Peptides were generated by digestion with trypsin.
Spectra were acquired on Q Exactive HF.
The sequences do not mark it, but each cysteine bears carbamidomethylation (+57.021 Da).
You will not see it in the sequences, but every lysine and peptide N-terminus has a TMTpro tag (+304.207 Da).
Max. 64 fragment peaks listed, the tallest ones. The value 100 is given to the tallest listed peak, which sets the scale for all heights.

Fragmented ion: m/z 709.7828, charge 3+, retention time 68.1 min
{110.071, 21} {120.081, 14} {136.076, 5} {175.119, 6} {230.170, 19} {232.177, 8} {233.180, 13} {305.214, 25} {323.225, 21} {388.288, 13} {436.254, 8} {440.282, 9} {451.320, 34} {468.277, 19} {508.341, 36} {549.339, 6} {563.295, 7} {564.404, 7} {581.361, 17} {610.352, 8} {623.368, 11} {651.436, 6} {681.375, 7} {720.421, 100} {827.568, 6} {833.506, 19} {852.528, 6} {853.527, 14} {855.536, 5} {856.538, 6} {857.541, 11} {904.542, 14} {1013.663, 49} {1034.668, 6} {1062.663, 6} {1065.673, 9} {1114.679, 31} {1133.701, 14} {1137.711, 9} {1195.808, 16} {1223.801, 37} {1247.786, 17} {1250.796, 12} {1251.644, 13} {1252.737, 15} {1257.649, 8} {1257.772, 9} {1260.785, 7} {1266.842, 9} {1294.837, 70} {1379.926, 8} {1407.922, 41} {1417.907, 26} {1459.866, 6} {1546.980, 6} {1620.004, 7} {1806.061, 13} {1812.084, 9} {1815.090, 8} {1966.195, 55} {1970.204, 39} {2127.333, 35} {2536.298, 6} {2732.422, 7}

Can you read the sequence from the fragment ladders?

The precursor's neutral mass is 2126.327 Da, given m/z 709.7828 and charge 3+.

With water plus a proton (19.018) as the starting point, the y ladder from the C-terminus reads:
y1 451.320: +432.302 = K(+304.21)
y2 508.341: +57.021 = G
y3 623.368: +115.027 = D
y4 720.421: +97.053 = P
y5 833.506: +113.085 = L/I
y6 904.542: +71.036 = A
y8 1114.679: +210.137 = a gap that fits L/I + P (order open)
y9 1546.980: +432.301 = K(+304.21)
From: last y ion; to: whole peptide (MH+); difference: 580.35 = a gap that fits L/I + Y, after taking off the terminal +304.21 (order open)

With a proton (1.007) as the starting point, the b ladder from the N-terminus reads:
b1 468.277: +467.270 = Y with the terminal +304.21
b2 581.361: +113.084 = L/I
b3 1013.663: +432.302 = K(+304.21)
b5 1223.801: +210.138 = a gap that fits L/I + P (order open)
b6 1294.837: +71.036 = A
b7 1407.922: +113.085 = L/I
b9 1620.004: +212.082 = a gap that fits D + P (order open)
Taking water and the last b ion from MH+ leaves 489.32 = a gap that fits G + K(+304.21) (order open)

Combined: YLK(210.138 Da)ALPDGK. These steps give only the mass of each gap. Read L as L or I.

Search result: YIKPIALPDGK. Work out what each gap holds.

The gap of 210.138 is PI, calculated 210.137.
Its calculated mass is 2126.328 Da, and the precursor gives 2126.327.

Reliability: 99%
Assignments: 136.076 = Imm-Y; 305.214 = cleaved tag; 440.282 = a1; 451.320 = y1; 468.277 = b1; 508.341 = y2; 581.361 = b2; 623.368 = y3; 720.421 = y4; 833.506 = y5; 904.542 = y6; 1013.663 = b3; 1114.679 = y8; 1195.808 = a5; 1223.801 = b5; 1266.842 = a6; 1294.837 = b6; 1379.926 = a7; 1407.922 = b7; 1546.980 = y9; 1620.004 = b9; 2127.333 = p